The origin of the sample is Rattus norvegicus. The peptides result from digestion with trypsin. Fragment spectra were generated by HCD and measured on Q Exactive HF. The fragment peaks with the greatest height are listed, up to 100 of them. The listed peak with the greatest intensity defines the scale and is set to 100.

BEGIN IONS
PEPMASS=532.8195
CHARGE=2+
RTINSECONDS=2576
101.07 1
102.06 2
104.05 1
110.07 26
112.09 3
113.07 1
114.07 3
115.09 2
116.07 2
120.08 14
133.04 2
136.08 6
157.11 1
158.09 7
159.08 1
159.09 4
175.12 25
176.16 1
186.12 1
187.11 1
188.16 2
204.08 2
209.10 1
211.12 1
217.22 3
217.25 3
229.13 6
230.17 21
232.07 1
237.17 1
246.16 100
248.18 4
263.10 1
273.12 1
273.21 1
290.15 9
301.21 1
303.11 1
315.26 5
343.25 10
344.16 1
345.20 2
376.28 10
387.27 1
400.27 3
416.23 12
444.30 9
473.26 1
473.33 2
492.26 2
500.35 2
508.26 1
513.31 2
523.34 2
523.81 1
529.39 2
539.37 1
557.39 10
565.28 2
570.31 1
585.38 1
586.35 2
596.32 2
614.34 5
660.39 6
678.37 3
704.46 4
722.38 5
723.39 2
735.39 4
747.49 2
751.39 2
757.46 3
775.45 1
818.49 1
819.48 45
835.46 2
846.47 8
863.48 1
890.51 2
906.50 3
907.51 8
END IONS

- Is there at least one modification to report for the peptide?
  Yep: a TMT 6/10/11-plex tag on the N-terminus.

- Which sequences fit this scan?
  [TMT6plex]-LTIFDAR (99%)

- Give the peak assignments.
  112.09: R-NH3 immonium, 120.08: F immonium, 157.11: y(1)-H2O, 158.09: y(1)-NH3, 175.12: y(1), 229.13: y(2)-NH3, 230.17: cleaved tag, 246.16: y(2), 263.10: int(FD), 315.26: a(1), 343.25: b(1), 344.16: y(3)-NH3, 444.30: b(2), 508.26: y(4), 523.81: prec-H2O 2+, 529.39: a(3), 539.37: b(3)-H2O, 557.39: b(3), 704.46: b(4), 722.38: y(6), 819.48: b(5)
Likely co-fragmented peptide: [TMT6plex]-ADPTHWC[Carbamidomethyl]LLVR (3+), giving 416.23: b(2), 500.35: y(4), 614.34: b(4), 660.39: y(5), 751.39: b(5), 846.47: y(6)